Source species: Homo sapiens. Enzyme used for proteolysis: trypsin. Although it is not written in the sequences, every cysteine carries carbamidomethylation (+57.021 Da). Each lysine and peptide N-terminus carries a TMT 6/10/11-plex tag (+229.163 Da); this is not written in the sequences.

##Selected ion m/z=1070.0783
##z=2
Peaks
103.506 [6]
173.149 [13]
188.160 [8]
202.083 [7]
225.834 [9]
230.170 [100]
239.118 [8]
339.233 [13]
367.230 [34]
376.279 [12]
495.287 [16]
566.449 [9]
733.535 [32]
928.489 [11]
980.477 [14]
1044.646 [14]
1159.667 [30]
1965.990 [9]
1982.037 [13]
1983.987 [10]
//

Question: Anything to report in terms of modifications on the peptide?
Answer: None.

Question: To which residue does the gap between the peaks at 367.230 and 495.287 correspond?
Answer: For a gap of 128.057, the match is glutamine (Q), with residue mass 128.059.

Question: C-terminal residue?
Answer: K, that is, lysine.

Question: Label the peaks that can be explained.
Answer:
376.279,y1 +K
733.535,y2 +K
1044.646,y5 +SSH
1159.667,y6 +D
367.230,b1 +H
495.287,b2 +Q
980.477,b7
339.233,a1
230.170,tag ion

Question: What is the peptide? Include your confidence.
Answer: HQQGQGDDSSHKK (99%)

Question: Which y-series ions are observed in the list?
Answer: y1, y2, y5 and y6.

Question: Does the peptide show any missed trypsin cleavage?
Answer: Uncut after K12; total 1.

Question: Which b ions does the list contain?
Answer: b1, b2 and b7.

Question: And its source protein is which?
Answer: Dual specificity tyrosine-phosphorylation-regulated kinase 1A (DYRK1A, Q13627), residues 119 to 131.